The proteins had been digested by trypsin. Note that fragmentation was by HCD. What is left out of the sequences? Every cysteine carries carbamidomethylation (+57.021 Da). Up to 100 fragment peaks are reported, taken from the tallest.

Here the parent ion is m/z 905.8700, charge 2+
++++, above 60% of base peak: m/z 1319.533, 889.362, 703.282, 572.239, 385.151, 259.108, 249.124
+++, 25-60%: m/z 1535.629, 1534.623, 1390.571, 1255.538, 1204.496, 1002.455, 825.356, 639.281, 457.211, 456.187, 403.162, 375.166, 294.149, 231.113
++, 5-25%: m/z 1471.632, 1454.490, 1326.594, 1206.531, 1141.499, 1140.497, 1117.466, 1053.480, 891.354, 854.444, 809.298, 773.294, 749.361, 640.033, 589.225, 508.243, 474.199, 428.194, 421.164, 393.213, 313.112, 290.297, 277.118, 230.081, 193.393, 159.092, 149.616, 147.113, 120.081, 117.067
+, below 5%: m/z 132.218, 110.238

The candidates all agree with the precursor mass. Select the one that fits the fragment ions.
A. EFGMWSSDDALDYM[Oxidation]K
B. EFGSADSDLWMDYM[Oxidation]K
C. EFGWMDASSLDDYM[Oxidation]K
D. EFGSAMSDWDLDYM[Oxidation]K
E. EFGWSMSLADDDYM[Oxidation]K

B
Matched b and y ions by option: 6 for A, 14 for B, 6 for C, 9 for D and 7 for E.

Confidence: very strong
Peaks accounted for: Imm-F = 120.081, y1+ = 147.113, Imm-W = 159.092, a2+ = 249.124, b2-H2O+ = 259.108, b2+ = 277.118, y2+ = 294.149, y3-CH4SO+ = 393.213, b4-H2O+ = 403.162, y3+ = 457.211, b5-H2O+ = 474.199, y4-CH4SO+ = 508.243, y4+ = 572.239, b6-H2O+ = 589.225, y5-CH4SO+ = 639.281, y5+ = 703.282, b8+ = 809.298, y6+ = 889.362, y7+ = 1002.455, y8-CH4SO+ = 1053.480, y8+ = 1117.466, y9+ = 1204.496, y10-CH4SO+ = 1255.538, y10+ = 1319.533, y11+ = 1390.571, y13+ = 1534.623, y13+ iso1 = 1535.629